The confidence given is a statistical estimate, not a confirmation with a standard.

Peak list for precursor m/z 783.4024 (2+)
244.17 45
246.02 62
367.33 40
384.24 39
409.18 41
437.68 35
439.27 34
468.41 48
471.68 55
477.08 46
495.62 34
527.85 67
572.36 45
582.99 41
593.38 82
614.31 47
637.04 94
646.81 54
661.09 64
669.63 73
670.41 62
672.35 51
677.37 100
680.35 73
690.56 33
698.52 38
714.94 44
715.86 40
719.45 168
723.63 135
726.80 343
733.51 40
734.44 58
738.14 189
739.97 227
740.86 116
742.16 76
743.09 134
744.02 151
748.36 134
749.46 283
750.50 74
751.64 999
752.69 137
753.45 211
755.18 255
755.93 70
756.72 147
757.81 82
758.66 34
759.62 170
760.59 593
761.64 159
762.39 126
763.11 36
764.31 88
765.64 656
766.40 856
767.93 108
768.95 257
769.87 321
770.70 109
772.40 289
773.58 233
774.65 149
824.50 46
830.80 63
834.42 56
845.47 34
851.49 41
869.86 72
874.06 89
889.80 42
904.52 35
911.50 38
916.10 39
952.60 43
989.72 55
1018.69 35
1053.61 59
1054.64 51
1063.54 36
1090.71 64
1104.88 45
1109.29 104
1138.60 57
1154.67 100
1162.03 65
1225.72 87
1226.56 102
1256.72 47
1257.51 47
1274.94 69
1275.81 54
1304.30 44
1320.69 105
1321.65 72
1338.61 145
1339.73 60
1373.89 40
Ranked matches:
1) KVLATTQM(ox)QSTDAR	very likely, 90%
Formula: C63H112N20O24S; Precursor mass error: +1.5 ppm; Matched intensity: 8%; Backbone bonds with an ion: 8 of 13; Order taken from the database: Q9-D12, A13-R14
What each peak is: y2 (246.02), a4 (384.24), b6 (614.31), y6 (677.37), y13(2+) (719.45), y7 (824.50), y10 (1154.67), y11 (1225.72), b12 (1320.69), y12 (1338.61), y12 iso1 (1339.73)

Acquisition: Proteins were cut into peptides with trypsin. Measured on LTQ Orbitrap Velos (CID). Fragment tolerance: 0.5 m/z.